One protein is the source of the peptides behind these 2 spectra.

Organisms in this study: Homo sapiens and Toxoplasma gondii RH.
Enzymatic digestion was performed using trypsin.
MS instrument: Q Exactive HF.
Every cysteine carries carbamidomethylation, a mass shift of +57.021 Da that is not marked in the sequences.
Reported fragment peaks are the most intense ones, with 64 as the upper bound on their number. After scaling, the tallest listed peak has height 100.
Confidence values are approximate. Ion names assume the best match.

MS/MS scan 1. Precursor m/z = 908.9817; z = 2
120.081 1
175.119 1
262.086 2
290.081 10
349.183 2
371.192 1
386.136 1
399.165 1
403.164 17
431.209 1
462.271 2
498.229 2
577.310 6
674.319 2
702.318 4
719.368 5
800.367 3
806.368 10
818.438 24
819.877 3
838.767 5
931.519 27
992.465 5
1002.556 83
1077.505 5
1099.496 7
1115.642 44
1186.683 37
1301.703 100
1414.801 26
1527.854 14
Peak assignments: {"175.119": "y1", "262.086": "a2", "290.081": "b2", "349.183": "y3", "371.192": "QEL internal", "403.164": "b3", "462.271": "y4", "674.319": "a6", "702.318": "b6", "719.368": "y6", "818.438": "y7", "931.519": "y8", "1002.556": "y9", "1115.642": "y10", "1186.683": "y11", "1301.703": "y12", "1414.801": "y13", "1527.854": "y14"}
Proposed sequence: CELIDAIAIVQELSSR (99%)

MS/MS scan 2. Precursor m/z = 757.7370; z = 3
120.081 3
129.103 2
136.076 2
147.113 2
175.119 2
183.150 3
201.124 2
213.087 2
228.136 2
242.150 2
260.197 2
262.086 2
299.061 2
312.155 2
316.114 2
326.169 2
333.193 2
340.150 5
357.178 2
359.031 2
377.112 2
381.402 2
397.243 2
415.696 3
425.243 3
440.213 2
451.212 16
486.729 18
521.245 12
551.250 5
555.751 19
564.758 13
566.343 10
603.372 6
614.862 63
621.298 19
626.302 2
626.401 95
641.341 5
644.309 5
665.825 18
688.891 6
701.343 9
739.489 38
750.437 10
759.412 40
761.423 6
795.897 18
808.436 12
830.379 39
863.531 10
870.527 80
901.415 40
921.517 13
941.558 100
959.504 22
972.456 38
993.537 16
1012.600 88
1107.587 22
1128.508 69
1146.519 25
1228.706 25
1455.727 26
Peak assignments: {"120.081": "imm(F)", "175.119": "y1", "201.124": "SL internal", "242.150": "LQ internal", "415.696": "b8^2+", "451.212": "b9^2+", "486.729": "b10^2+", "521.245": "b11-H2O^2+", "564.758": "b12-H2O^2+", "621.298": "b13-H2O^2+", "626.302": "b6-H2O", "626.401": "y5", "644.309": "b6", "665.825": "b14^2+", "701.343": "b7", "739.489": "y6", "830.379": "b8", "870.527": "y7", "901.415": "b9", "941.558": "y8", "972.456": "b10", "1012.600": "y9", "1128.508": "b12-H2O", "1146.519": "b12"}
Proposed sequence: RGPFDAGEAASSLAAMLPLLQR (99%)

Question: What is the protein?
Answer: Leucine rich repeat protein (BN1205_097430, B6K924, Toxoplasma gondii).